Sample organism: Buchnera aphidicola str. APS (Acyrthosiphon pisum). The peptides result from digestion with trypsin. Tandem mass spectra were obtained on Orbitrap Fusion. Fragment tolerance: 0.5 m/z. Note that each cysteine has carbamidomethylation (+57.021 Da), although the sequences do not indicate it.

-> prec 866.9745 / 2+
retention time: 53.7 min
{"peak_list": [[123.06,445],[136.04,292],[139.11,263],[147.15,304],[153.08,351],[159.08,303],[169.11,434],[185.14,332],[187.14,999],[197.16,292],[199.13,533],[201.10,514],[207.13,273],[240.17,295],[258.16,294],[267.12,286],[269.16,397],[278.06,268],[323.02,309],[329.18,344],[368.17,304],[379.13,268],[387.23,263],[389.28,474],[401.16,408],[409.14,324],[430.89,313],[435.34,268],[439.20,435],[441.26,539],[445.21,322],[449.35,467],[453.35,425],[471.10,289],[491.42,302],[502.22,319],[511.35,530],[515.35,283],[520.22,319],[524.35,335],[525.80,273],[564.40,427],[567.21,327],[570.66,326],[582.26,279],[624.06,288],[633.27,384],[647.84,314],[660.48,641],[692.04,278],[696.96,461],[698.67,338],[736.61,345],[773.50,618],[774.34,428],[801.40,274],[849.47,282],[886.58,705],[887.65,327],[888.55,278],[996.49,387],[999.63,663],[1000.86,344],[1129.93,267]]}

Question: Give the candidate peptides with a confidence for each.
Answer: TLNEM(ox)ELIISALLEK, very strong

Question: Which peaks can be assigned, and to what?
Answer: y(1)+ (147.15); y(3)+ (389.28); y(4)+ (502.22); y(6)+ (660.48); y(7)+ (773.50); y(7)++ (387.23); y(8)+ (886.58); y(9)+ (999.63); b(3)+ (329.18); y(2)-H2O+ (258.16); b(2)-H2O+ (197.16); b(4)-NH3+ (441.26); a(2)+ (187.14); y(8)+ isotope (887.65)

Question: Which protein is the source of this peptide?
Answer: 3-dehydroquinate synthase (aroB, P57604), residues 80 to 94.